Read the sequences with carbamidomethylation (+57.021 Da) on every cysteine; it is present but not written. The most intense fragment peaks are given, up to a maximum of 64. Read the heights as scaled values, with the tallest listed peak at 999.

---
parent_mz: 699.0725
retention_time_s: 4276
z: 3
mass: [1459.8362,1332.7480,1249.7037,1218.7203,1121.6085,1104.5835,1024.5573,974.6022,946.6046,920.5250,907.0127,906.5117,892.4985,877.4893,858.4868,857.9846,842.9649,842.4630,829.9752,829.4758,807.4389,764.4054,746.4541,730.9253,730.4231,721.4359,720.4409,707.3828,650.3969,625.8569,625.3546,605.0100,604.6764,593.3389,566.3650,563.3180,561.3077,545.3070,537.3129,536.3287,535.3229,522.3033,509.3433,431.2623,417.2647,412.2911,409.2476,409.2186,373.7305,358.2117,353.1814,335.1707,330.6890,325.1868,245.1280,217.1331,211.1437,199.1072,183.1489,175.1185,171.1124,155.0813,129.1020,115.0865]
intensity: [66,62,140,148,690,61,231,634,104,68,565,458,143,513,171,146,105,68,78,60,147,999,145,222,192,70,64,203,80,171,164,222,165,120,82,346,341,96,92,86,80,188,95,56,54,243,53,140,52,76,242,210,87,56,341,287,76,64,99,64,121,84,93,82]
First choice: KLGIPGPTPLPFLGNALSFR, 99%
Mods: none
Formula: C100H159N25O24
Precursor error: -1.6 ppm
Explained intensity: 62%
Observed mass: 2094.196 Da
Order not shown by the fragments: K1-I4, P7-P9, S18-F19
Assigned peaks:
155.0813  PG internal
171.1124  LG internal
175.1185  y1+
183.1489  IP-CO internal
199.1072  PT internal
211.1437  IP internal
217.1331  PF-CO internal
245.1280  PF internal
325.1868  GIPG internal
353.1814  PGPT internal
358.2117  LPF internal
373.7305  b8-H2O++
409.2186  y3+
412.2911  b4+
431.2623  b9++
509.3433  b5+
522.3033  y4+
536.3287  b11++
561.3077  y10++
563.3180  PGPTPL internal
566.3650  b6+
593.3389  y5+
707.3828  y6+
746.4541  b8-H2O+
764.4054  y7+
842.4630  y16++
842.9649  y16++ isotope
877.4893  y8+
946.6046  a10+
974.6022  b10+
1024.5573  y9+
1104.5835  y10-NH3+
1121.6085  y10+
1218.7203  b12+

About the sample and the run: Origin (species): Homo sapiens. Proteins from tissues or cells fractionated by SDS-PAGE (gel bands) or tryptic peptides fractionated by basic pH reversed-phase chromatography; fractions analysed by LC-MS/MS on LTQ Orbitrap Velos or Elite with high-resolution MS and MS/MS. Experimental condition: clinical group: histologically normal; time: fetal; material: liver; extract: SDS-PAGE gel protein fractionation; method: gel fractionation, LTQ Orbitrap Velos; fraction: 11. Protease used: trypsin. Peptides were fragmented with HCD.